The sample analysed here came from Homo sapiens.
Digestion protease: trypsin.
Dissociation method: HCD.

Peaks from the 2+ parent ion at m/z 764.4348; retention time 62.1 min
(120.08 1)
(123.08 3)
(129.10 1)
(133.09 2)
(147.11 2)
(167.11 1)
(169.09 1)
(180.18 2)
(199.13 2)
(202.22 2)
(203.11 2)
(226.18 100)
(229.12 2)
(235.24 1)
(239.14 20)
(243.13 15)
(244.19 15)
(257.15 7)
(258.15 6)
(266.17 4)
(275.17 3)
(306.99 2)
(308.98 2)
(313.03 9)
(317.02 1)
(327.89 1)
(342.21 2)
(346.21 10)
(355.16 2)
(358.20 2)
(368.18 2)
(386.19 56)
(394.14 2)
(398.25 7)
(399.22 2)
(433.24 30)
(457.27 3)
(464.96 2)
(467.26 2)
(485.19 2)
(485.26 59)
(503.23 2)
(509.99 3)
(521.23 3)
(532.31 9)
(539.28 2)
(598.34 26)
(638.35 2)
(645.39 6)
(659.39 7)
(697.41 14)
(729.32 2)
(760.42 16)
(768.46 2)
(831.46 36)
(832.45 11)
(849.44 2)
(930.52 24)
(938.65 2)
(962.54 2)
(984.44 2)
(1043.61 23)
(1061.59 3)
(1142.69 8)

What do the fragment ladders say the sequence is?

For precursor m/z 764.4348 and charge 2+: neutral mass 1526.855 Da.

The y ions, taken from the C-terminus, build up from water plus a proton (19.018):
y1 147.11: +128.09 = K
y2 275.17: +128.06 = Q
y3 346.21: +71.04 = A
y4 433.24: +87.03 = S
y5 532.31: +99.07 = V
y6 645.39: +113.08 = L/I
y7 760.42: +115.03 = D
y8 831.46: +71.04 = A
y9 930.52: +99.06 = V
y10 1043.61: +113.09 = L/I
y11 1142.69: +99.08 = V
Going from the last y ion to the whole peptide (MH+): 385.17 = a gap that this step does not resolve

b series, read from the N-terminus, beginning at a proton (1.007):
b2 257.15: +256.14 = possibly K + Q
b3 386.19: +129.04 = E
b4 485.26: +99.07 = V
b5 598.34: +113.08 = L/I
b6 697.41: +99.07 = V
b7 768.46: +71.05 = A

The steps fix (256.14 Da)EVLVADLVSAQK, where a mass stands for residues that they leave open. Each L may be isoleucine.

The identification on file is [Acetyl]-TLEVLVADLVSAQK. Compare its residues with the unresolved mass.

The gap of 256.14 is [Acetyl]-TL, calculated 256.142.
Peptide mass: 1526.856 Da (calculated).

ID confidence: high, 99%
Interpreted peaks:
- y1-18, 129.10
- y1, 147.11
- int(EV), 229.12
- b2-18, 239.14
- int(LE), 243.13
- b2, 257.15
- y2-17, 258.15
- y2, 275.17
- y3, 346.21
- a3, 358.20
- b3-18, 368.18
- b3, 386.19
- y4, 433.24
- a4, 457.27
- b4-18, 467.26
- b4, 485.26
- y5, 532.31
- b5, 598.34
- y6, 645.39
- b6, 697.41
- y7, 760.42
- b7, 768.46
- y8, 831.46
- y9, 930.52
- y10, 1043.61
- y11, 1142.69